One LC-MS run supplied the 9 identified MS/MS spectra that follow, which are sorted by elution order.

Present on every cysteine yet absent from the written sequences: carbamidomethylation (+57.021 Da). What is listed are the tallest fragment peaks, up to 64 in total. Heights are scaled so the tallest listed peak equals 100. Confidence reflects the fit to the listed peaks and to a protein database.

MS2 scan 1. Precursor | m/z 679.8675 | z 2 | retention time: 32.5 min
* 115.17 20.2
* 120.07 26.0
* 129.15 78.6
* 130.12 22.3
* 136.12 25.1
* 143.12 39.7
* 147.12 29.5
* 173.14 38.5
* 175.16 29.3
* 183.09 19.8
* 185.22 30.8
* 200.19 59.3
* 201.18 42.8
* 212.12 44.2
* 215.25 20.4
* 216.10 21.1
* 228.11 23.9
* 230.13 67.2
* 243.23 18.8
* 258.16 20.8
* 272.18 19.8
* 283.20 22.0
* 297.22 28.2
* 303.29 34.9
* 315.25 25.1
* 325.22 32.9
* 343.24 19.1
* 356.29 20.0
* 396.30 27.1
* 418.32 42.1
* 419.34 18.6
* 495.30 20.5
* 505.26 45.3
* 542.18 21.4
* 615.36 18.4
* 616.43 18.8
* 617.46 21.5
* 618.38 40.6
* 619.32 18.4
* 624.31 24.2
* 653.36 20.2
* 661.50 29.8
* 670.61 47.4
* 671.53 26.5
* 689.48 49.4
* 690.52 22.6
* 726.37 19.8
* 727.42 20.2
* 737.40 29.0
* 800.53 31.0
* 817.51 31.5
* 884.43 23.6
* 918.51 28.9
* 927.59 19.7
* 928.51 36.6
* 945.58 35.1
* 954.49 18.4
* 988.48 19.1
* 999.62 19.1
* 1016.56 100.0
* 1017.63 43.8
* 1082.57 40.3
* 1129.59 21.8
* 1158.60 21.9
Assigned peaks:
* 147.12 = y1
* 303.29 = y3
* 418.32 = y4
* 505.26 = y5
* 618.38 = y6
* 689.48 = y7
* 817.51 = y8
* 945.58 = y9
* 1016.56 = y10
* 1129.59 = y11
* 143.12 = b2
* 230.13 = b3
* 343.24 = b4
* 129.15 = y1-H2O
* 212.12 = b3-H2O
* 325.22 = b4-H2O
* 396.30 = b5-H2O
* 653.36 = b7-NH3
* 115.17 = a2
* 315.25 = a4
* 619.32 = y6+i
* 690.52 = y7+i
* 1017.63 = y10+i
Interpretation: AASIAQQALSN[Deamidated]GVK
P(correct): 0.98
Modified residues: deamidation on N11; Chemical formula: C57H99N17O21; Share of listed intensity explained: 46%

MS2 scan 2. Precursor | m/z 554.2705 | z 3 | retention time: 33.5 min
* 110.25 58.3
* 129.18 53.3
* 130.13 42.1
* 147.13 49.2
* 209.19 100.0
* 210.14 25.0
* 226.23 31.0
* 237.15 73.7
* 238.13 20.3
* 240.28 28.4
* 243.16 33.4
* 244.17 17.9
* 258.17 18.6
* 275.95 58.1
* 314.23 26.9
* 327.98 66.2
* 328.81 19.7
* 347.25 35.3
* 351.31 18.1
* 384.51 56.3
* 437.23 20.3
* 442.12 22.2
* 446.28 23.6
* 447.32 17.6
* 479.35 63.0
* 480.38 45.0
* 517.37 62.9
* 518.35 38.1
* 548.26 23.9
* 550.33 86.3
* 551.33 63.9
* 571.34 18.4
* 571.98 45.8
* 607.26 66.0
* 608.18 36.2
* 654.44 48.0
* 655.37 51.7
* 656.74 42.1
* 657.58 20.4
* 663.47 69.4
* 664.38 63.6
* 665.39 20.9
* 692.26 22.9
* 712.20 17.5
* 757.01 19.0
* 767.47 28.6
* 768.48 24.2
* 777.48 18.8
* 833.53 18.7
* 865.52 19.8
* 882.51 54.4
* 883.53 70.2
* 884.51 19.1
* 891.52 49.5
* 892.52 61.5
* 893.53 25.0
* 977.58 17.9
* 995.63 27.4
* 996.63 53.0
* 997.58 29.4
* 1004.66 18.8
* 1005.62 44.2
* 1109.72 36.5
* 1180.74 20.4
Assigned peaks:
* 147.13 = y1
* 347.25 = y3
* 607.26 = y5
* 891.52 = y8
* 517.37 = b5
* 882.51 = b8
* 129.18 = y1-H2O
* 314.23 = b3-NH3
* 442.12 = b8(2+) or y4-H2O
* 446.28 = b4 or y8(2+)
* 548.26 = parent-H2O(3+)
* 110.25 = imm. H
Interpretation: NESDADHLNGFLLSK with an M+1 precursor
P(correct): 0.90
Modified residues: none; Chemical formula: C71H110N20O26; Share of listed intensity explained: 21%

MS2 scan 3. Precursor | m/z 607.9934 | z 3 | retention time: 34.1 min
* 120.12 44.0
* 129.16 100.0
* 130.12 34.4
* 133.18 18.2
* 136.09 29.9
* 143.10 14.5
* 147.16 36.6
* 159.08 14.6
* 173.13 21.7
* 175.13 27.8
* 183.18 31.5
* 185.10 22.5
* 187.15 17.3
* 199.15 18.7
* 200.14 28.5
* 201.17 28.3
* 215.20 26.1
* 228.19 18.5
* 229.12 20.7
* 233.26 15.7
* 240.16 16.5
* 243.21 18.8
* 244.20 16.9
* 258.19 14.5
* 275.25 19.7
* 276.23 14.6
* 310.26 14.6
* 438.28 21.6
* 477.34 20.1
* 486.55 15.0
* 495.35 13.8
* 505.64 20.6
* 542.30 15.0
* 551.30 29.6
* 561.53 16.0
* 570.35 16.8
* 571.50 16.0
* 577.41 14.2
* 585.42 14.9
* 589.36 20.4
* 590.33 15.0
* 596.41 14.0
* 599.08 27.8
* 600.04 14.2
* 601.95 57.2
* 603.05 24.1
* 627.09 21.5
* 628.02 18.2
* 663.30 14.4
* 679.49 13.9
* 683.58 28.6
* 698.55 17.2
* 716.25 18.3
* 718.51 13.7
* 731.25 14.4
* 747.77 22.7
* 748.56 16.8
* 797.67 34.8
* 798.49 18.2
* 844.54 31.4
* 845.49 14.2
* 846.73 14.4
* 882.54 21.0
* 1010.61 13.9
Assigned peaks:
* 147.16 = y1
* 275.25 = y2
* 882.54 = y7
* 1010.61 = y8
* 505.64 = y8(2+)
* 570.35 = y9(2+)
* 627.09 = y10(2+)
* 683.58 = y11(2+)
* 747.77 = y12(2+)
* 797.67 = y13(2+)
* 228.19 = b2
* 585.42 = b10(2+)
* 129.16 = y1-H2O
* 258.19 = y2-NH3
* 310.26 = b3-NH3
* 438.28 = b4-H2O
* 551.30 = b5-H2O
* 200.14 = a2
* 601.95 = parent-H2O(3+)
* 136.09 = imm. Y
Interpretation: QVVEILEKDDDYVKK with an M+1 precursor
P(correct): 0.99
Modified residues: none; Chemical formula: C81H133N19O28; Share of listed intensity explained: 40%

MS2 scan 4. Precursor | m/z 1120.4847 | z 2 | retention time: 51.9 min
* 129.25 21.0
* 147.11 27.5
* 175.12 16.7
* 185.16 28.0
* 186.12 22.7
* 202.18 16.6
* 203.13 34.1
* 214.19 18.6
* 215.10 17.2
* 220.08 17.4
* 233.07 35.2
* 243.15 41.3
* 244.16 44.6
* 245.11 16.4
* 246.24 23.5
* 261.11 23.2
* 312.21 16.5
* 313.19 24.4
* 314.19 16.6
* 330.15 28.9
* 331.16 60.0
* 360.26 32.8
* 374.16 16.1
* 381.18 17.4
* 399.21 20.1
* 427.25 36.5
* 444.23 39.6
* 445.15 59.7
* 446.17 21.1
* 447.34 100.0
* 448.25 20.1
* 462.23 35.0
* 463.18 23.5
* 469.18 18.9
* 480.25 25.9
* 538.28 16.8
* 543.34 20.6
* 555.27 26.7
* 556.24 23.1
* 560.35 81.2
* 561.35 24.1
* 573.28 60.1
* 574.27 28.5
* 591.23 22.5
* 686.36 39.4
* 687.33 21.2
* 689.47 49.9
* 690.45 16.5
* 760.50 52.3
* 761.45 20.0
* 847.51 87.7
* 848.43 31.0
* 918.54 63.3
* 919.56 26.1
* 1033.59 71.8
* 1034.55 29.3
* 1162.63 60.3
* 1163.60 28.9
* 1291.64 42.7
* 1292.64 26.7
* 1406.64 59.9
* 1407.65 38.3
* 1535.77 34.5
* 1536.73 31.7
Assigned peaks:
* 147.11 = y1
* 246.24 = y2
* 360.26 = y3
* 447.34 = y4
* 560.35 = y5
* 689.47 = y6
* 760.50 = y7
* 847.51 = y8
* 918.54 = y9
* 1033.59 = y10
* 1162.63 = y11
* 1291.64 = y12
* 1406.64 = y13
* 1535.77 = y14
* 261.11 = b2
* 463.18 = b4
* 591.23 = b5
* 129.25 = y1-H2O
* 543.34 = y5-NH3
* 243.15 = b2-H2O
* 330.15 = b3-H2O
* 445.15 = b4-H2O
* 573.28 = b5-H2O
* 686.36 = b6-H2O
* 233.07 = a2
* 446.17 = b4-H2O+i
* 448.25 = y4+i
* 561.35 = y5+i
* 690.45 = y6+i
* 761.45 = y7+i
* 848.43 = y8+i
* 919.56 = y9+i
* 1034.55 = y10+i
* 1163.60 = y11+i
* 1292.64 = y12+i
* 1407.65 = y13+i
* 1536.73 = y14+i
Interpretation: EMSDQLEDEEDASAELSNVK with an M+1 precursor
P(correct): 0.99
Modified residues: none; Chemical formula: C89H143N23O42S; Share of listed intensity explained: 69%

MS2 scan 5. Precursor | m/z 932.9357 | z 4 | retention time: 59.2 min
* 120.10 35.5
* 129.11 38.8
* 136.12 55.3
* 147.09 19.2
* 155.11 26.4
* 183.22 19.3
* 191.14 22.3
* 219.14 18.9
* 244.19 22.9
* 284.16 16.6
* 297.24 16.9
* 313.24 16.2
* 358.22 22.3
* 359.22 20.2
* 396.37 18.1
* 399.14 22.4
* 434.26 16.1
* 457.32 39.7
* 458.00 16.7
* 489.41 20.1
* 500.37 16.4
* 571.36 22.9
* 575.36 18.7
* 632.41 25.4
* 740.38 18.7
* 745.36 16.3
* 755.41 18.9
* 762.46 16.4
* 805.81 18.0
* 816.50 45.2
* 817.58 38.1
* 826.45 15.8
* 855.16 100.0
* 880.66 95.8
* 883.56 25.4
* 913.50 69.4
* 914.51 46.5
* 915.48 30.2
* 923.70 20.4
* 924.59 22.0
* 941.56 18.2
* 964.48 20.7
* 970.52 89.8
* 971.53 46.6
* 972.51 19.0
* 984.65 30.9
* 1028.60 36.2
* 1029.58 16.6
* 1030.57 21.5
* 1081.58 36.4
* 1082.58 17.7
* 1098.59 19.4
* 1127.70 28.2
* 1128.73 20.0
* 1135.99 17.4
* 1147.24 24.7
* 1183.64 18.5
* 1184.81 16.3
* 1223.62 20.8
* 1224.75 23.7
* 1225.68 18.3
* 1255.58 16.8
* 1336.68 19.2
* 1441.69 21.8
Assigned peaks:
* 147.09 = y1
* 489.41 = y5
* 816.50 = y8
* 913.50 = y9
* 457.32 = y9(2+)
* 970.52 = y10
* 1098.59 = y11
* 880.66 = y17(2+)
* 219.14 = b2
* 575.36 = b5
* 1223.62 = b11
* 1336.68 = b12
* 984.65 = b18(2+)
* 1183.64 = b22(2+)
* 129.11 = y1-H2O
* 1081.58 = y11-NH3
* 191.14 = a2
* 120.10 = imm. F
* 136.12 = imm. Y
* 914.51 = y9+i
* 971.53 = y10+i
* 1082.58 = y11-NH3+i
Interpretation: AFKLDSPYGDELPSKGFDPGEDTYQGPPDDAASLK with an M+1 precursor
P(correct): 0.90
Modified residues: none; Chemical formula: C166H243N39O59; Share of listed intensity explained: 46%

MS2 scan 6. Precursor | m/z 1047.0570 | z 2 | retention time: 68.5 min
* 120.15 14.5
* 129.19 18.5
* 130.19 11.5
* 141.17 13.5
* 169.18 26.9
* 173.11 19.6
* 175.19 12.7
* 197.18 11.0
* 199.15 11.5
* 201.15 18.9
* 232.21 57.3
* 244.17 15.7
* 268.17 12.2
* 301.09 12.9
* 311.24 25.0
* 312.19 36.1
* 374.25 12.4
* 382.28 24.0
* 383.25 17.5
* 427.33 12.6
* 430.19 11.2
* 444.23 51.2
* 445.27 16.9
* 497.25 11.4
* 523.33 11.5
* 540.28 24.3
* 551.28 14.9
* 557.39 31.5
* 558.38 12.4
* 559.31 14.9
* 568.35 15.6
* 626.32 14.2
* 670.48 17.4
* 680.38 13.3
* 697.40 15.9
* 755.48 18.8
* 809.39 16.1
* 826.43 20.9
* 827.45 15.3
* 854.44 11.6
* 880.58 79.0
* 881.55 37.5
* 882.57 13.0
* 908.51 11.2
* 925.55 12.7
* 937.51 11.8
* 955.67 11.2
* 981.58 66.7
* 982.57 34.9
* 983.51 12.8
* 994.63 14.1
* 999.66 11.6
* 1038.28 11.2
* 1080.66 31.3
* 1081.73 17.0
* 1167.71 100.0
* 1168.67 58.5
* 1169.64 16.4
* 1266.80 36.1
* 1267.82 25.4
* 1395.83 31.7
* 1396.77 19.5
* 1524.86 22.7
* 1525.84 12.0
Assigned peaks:
* 175.19 = y1
* 232.21 = y2
* 444.23 = y4
* 557.39 = y5
* 670.48 = y6
* 880.58 = y8
* 981.58 = y9
* 1080.66 = y10
* 1167.71 = y11
* 1266.80 = y12
* 1395.83 = y13
* 1524.86 = y14
* 169.18 = b2
* 268.17 = b3
* 382.28 = b4
* 568.35 = b5
* 697.40 = b6
* 826.43 = b7
* 925.55 = b8
* 427.33 = y4-NH3
* 551.28 = b5-NH3
* 680.38 = b6-NH3
* 809.39 = b7-NH3
* 908.51 = b8-NH3
* 141.17 = a2
* 540.28 = y5-NH3 or a5
* 445.27 = y4+i
* 558.38 = y5+i
* 881.55 = y8+i
* 982.57 = y9+i
* 1081.73 = y10+i
* 1168.67 = y11+i
* 1267.82 = y12+i
* 1396.77 = y13+i
* 1525.84 = y14+i
Interpretation: APVNWEEVSVTPIILPDGR with an M+1 precursor
P(correct): 0.99
Modified residues: none; Chemical formula: C95H150N24O29; Share of listed intensity explained: 70%

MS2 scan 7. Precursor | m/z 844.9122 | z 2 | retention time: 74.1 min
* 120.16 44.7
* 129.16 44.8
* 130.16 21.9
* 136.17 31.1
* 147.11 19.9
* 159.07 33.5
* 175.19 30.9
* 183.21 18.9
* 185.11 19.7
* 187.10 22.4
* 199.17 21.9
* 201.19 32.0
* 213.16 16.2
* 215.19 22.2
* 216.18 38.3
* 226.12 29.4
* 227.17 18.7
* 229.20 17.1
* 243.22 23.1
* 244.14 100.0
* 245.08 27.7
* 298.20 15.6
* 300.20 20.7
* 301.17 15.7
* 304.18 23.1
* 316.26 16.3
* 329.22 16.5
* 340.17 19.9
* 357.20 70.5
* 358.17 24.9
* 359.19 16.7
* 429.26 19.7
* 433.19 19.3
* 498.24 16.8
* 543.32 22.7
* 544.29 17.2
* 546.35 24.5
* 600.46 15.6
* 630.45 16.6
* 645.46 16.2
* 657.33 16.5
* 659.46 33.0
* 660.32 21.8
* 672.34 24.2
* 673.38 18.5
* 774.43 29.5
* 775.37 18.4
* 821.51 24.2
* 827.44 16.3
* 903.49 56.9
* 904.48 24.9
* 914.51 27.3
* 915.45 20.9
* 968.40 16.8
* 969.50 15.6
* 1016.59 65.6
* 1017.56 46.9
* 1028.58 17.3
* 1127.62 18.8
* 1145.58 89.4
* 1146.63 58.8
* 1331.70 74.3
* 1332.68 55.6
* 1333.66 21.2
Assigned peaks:
* 175.19 = y1
* 304.18 = y2
* 433.19 = y3
* 546.35 = y4
* 659.46 = y5
* 774.43 = y6
* 903.49 = y7
* 1016.59 = y8
* 1145.58 = y9
* 1331.70 = y10
* 244.14 = b2
* 357.20 = b3
* 543.32 = b4
* 672.34 = b5
* 914.51 = b7
* 1127.62 = y9-H2O
* 226.12 = b2-H2O
* 340.17 = b3-NH3
* 216.18 = a2
* 329.22 = a3
* 159.07 = imm. W
* 358.17 = b3+i
* 775.37 = y6+i
* 904.48 = y7+i
* 1017.56 = y8+i
* 1146.63 = y9+i
* 1332.68 = y10+i
Interpretation: NELWEIEDILEER with an M+1 precursor
P(correct): 0.99
Modified residues: none; Chemical formula: C74H114N18O27; Share of listed intensity explained: 58%

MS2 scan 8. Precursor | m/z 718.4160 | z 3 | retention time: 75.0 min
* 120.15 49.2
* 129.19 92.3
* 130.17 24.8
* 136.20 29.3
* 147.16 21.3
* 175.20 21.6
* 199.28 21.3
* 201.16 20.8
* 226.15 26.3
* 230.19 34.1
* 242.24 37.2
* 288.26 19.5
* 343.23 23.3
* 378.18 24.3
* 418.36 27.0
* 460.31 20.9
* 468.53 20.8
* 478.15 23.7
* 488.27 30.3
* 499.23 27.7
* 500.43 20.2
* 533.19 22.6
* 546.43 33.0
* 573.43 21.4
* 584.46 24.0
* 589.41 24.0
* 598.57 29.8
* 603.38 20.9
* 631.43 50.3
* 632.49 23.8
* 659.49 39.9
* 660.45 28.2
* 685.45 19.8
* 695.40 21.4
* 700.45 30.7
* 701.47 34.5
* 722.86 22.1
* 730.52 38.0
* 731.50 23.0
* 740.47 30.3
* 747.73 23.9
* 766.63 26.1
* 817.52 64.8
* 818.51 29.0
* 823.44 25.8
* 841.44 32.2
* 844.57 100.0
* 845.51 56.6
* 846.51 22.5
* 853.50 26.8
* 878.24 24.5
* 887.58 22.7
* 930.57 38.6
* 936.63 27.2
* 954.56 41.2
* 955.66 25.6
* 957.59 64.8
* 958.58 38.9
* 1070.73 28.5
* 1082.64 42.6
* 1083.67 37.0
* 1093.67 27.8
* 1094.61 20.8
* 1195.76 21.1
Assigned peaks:
* 147.16 = y1
* 418.36 = y4
* 546.43 = y5
* 659.49 = y6
* 730.52 = y7
* 844.57 = y8
* 957.59 = y9
* 1070.73 = y10
* 242.24 = b2
* 740.47 = b8
* 853.50 = b9
* 954.56 = b10
* 478.15 = b10(2+)
* 1082.64 = b11
* 1195.76 = b12
* 598.57 = b12(2+)
* 747.73 = b15(2+)
* 129.19 = y1-H2O
* 936.63 = b10-H2O
* 589.41 = b12-H2O(2+)
* 731.50 = y7+i
* 845.51 = y8+i
* 955.66 = b10+i
* 958.58 = y9+i
* 1083.67 = b11+i
Interpretation: KIPGATGDLTQLLNAIQTAVK with an M+1 precursor
P(correct): 0.99
Modified residues: none; Chemical formula: C95H166N26O30; Share of listed intensity explained: 47%

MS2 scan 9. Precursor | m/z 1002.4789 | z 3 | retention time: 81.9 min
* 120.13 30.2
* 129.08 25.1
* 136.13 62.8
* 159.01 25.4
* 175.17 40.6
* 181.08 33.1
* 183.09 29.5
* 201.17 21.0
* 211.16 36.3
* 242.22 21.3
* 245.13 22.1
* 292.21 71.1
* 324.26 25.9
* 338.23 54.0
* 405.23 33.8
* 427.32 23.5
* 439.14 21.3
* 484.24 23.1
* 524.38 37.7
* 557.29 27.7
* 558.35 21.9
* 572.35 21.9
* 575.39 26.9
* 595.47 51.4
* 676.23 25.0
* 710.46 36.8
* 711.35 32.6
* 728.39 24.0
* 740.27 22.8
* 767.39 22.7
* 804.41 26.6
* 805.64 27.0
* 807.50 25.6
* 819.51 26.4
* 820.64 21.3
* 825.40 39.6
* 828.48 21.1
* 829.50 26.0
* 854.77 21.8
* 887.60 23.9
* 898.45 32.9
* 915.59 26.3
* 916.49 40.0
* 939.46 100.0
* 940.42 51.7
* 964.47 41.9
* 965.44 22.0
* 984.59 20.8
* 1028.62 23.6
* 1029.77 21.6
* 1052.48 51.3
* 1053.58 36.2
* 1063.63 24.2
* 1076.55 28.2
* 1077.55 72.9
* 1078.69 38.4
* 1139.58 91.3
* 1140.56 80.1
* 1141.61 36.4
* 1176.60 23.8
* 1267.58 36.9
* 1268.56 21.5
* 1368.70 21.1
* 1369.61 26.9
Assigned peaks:
* 175.17 = y1
* 338.23 = y2
* 524.38 = y3
* 595.47 = y4
* 710.46 = y5
* 825.40 = y6
* 939.46 = y7
* 1052.48 = y8
* 1139.58 = y9
* 1267.58 = y10
* 1368.70 = y11
* 292.21 = b2
* 405.23 = b3
* 916.49 = b8
* 1063.63 = b9
* 575.39 = b5-H2O
* 120.13 = imm. F
* 136.13 = imm. Y
* 159.01 = imm. W
* 940.42 = y7+i
* 1053.58 = y8+i
* 1140.56 = y9+i
* 1268.56 = y10+i
Interpretation: YQLSTPIIFSLDEETQSINDDAWYR with an M+1 precursor
P(correct): 0.98
Modified residues: none; Chemical formula: C135H198N32O46; Share of listed intensity explained: 49%

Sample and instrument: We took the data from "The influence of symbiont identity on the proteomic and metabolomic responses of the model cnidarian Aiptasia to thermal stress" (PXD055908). Species: Exaiptasia diaphana. The study asks how the identity of the dinoflagellate symbiont (native Breviolum minutum versus non-native Symbiodinium microadriaticum or Durusdinium trenchii) shapes the host proteome and metabolome response of the anemone Aiptasia to heat stress. Inoculated anemones were kept at control temperature or ramped to 32 °C, with 5 replicate jars per symbiont and temperature, and the host fraction was analysed. Peptides were generated by digestion with trypsin. The spectra come from Orbitrap Fusion Lumos, and fragmentation was by HCD. MS2 resolution: low (0.5 m/z tolerance).